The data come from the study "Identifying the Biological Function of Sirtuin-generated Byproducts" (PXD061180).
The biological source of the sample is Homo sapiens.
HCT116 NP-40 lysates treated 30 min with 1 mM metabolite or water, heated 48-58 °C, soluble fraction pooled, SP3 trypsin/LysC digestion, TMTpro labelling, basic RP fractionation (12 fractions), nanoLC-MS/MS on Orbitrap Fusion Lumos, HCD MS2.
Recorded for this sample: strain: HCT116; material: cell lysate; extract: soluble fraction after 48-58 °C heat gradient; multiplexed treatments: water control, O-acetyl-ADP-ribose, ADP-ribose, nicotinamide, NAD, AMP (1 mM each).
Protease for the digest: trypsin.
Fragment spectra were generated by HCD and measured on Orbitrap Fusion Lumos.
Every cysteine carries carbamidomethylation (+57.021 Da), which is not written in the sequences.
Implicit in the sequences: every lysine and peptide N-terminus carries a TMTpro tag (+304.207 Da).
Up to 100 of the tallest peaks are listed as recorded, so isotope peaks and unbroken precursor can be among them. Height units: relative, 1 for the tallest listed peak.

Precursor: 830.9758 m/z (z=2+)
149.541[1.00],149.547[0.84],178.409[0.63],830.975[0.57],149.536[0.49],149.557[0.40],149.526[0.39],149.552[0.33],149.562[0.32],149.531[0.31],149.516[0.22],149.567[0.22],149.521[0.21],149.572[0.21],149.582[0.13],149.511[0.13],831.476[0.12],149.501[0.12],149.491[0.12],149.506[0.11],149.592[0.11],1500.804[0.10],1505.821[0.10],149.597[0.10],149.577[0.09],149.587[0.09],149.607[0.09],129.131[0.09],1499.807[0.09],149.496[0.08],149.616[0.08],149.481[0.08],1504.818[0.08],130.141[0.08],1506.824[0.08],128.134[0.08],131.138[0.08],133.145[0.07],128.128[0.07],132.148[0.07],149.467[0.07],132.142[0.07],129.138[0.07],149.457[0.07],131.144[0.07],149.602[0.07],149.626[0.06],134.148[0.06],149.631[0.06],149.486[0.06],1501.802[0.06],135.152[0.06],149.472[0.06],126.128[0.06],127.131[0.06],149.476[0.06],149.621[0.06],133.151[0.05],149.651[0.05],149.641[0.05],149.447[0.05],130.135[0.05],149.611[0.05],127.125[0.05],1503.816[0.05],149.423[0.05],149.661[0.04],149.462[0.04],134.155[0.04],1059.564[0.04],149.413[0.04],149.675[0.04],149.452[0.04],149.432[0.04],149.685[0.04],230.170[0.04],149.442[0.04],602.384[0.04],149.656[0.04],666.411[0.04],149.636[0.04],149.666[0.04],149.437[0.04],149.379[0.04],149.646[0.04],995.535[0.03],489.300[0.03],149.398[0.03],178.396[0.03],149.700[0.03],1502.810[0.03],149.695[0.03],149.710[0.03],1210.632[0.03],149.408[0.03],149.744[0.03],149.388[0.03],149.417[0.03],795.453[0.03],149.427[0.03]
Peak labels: 666.411 y3 +TNK, 795.453 y4 +E, 1059.564 y6 +TY, 489.300 b2 +PS, 602.384 b3 +I, 995.535 b6 +TYE, 1210.632 b8 +TN, 830.975 parent 2+, 126.128 tag reporter, 127.125 tag reporter, 127.131 tag reporter, 128.128 tag reporter, 128.134 tag reporter, 129.131 tag reporter, 129.138 tag reporter, 130.135 tag reporter, 130.141 tag reporter, 131.138 tag reporter, 131.144 tag reporter, 132.142 tag reporter, 132.148 tag reporter, 133.145 tag reporter, 133.151 tag reporter, 134.148 tag reporter, 134.155 tag reporter, 135.152 tag reporter, 831.476 parent 2+ isotope
Ranking:
  PSITYETNK, 0.85
Modified residues: only the fixed ones; Precursor error: +2.5 ppm; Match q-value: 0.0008; From protein: SUN domain-containing ossification factor (SUCO, Q9UBS9); Position in protein: 790-798; Organism: Homo sapiens